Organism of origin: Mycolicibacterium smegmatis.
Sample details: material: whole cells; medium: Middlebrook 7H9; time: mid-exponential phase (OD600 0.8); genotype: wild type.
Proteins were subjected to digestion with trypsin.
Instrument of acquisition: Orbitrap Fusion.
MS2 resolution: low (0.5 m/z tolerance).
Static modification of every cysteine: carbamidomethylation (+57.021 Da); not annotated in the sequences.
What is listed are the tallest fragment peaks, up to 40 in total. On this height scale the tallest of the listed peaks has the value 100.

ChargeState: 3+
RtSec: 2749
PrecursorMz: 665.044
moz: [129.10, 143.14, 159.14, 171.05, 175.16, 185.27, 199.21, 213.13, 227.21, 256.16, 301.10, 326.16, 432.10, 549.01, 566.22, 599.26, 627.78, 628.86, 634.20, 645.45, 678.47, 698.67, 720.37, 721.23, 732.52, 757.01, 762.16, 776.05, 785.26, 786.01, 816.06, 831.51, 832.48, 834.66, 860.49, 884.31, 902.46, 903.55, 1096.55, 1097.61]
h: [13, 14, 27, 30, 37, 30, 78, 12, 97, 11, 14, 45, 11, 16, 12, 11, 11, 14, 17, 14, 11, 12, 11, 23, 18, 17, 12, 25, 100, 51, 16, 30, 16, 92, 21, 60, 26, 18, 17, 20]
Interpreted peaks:
175.16 → y1
732.52 → y7
831.51 → y8
902.46 → y9
1096.55 → y11
549.01 → y11^2
634.20 → y13^2
721.23 → y15^2
785.26 → y17^2
834.66 → y18^2
884.31 → y19^2
627.78 → y20^3
227.21 → b2
326.16 → b3
776.05 → y17-H2O^2
199.21 → a2
832.48 → y8+i
903.55 → y9+i
Top hit: LLVVGASSGIGHAVAESAAKR (prob. 99%)
Monoisotopic mass: 1992.1116 Da
Share of listed intensity explained: 66%
Backbone bonds with an ion: 11 of 20
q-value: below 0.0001
Protein match: Clavaldehyde dehydrogenase (MSMEG_4742, A0R1G3)
Protein's organism: Mycolicibacterium smegmatis
Precursor neutral mass: 1992.110 Da
Residues whose order the peaks leave open: G5-A6, G9-I10, G11-H12, A15-K20